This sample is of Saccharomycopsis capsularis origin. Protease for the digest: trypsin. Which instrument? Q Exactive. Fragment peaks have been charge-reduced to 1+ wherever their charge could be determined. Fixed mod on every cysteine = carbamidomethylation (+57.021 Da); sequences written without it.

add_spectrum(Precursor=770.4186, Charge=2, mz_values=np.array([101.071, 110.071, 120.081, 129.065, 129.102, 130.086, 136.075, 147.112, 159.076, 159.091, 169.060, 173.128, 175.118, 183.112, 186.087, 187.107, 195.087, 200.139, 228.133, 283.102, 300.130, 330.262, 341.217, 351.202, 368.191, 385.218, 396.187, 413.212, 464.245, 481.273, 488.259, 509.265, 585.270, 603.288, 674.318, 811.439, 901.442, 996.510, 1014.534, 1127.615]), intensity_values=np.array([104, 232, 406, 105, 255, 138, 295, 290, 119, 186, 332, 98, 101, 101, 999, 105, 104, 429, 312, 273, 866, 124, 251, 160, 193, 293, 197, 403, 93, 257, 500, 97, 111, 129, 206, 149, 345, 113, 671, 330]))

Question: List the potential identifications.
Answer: {"GQNLILNIADHGFK": "near certain, 99%"}

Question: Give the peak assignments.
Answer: imm Q at 101.071, imm H at 110.071, imm F at 120.081, y1-H2O+ at 129.102, y1-NH3+ at 130.086, y1+ at 147.112, b2-NH3+ at 169.060, b2+ at 186.087, int HG at 195.087, int NL-CO at 200.139, int NL at 228.133, b3-NH3+ at 283.102, b3+ at 300.130, int NLI at 341.217, y3+ at 351.202, a4+ at 385.218, b4-NH3+ at 396.187, b4+ at 413.212, y4+ at 488.259, b5-NH3+ at 509.265, y5-H2O+ at 585.270, y5+ at 603.288, y6+ at 674.318, y8+ at 901.442, y9-H2O+ at 996.510, y9+ at 1014.534, y10+ at 1127.615

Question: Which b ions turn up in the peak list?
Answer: b2, b3 and b4.

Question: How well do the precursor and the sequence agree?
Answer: The mass error is +1.4 ppm, as the calculated m/z is 770.4175.

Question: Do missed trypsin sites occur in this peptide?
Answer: No, none.